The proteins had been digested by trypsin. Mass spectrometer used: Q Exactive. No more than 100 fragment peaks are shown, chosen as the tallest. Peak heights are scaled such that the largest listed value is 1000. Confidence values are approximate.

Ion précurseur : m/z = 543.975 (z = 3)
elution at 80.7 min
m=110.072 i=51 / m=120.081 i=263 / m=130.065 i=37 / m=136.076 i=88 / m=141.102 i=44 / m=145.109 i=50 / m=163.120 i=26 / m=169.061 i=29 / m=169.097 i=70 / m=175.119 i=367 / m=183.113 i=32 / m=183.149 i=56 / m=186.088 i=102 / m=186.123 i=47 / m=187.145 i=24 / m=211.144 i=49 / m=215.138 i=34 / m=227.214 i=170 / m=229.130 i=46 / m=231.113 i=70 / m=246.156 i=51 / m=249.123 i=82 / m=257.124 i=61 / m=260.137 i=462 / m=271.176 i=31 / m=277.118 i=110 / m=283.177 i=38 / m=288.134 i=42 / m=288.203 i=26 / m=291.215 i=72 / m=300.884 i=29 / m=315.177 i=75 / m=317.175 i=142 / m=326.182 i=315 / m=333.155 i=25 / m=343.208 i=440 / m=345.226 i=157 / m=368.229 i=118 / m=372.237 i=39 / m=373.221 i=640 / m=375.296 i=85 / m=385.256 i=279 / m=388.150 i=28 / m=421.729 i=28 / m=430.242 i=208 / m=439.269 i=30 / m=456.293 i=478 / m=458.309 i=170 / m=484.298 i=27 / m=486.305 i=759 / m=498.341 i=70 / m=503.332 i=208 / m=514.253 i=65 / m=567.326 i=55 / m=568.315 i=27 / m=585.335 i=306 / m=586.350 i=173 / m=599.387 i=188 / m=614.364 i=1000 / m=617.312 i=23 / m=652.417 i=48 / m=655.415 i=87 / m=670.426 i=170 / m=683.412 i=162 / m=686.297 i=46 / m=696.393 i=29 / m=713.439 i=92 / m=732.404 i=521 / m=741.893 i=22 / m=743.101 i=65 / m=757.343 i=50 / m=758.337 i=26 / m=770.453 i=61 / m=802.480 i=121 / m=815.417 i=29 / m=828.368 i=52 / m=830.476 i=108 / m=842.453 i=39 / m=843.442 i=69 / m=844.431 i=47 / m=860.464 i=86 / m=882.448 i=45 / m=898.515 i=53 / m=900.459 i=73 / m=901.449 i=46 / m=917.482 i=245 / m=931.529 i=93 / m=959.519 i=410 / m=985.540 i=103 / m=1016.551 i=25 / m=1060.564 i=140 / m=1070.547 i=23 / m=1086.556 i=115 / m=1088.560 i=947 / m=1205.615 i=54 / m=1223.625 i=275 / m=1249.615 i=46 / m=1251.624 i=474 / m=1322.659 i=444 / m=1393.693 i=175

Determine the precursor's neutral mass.
Applying (m/z − 1.00728) × 3 yields 1628.903 Da.

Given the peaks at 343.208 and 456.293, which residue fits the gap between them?
The observed gap, 113.085, agrees with the residue mass of leucine or isoleucine (L/I), 113.084.

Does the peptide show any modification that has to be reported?
Modified: yes (an iTRAQ 4-plex tag on the N-terminus).

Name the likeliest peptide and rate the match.
(+144.10)-DILQVGQFEIPAR
Confidence in the match: confident

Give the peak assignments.
imm F (120.081); internal PA-CO (141.102); tag ion (145.109); internal PA (169.097); y1+ (175.119); internal IP-CO (183.149); internal GQ (186.088); internal IP (211.144); y2-NH3+ (229.130); y2+ (246.156); internal FE-CO (249.123); b1+ (260.137); internal FE (277.118); y3-NH3+ (326.182); internal GQF (333.155); y3+ (343.208); a2+ (345.226); b2+ (373.221); y7-H2O++ (421.729); y4-NH3+ (439.269); y4+ (456.293); a3+ (458.309); b3+ (486.305); y5-H2O+ (567.326); y5-NH3+ (568.315); y5+ (585.335); b4+ (614.364); b5+ (713.439); y6+ (732.404); b6+ (770.453); y7-H2O+ (842.453); y7-NH3+ (843.442); y7+ (860.464); b7+ (898.515); y8-NH3+ (900.459); y8+ (917.482); y9+ (1016.551)

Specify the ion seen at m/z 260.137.
It is b1+ at m/z 260.137: the first residue (D), charge 1+.

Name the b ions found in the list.
b1, b2, b3, b4, b5, b6 and b7.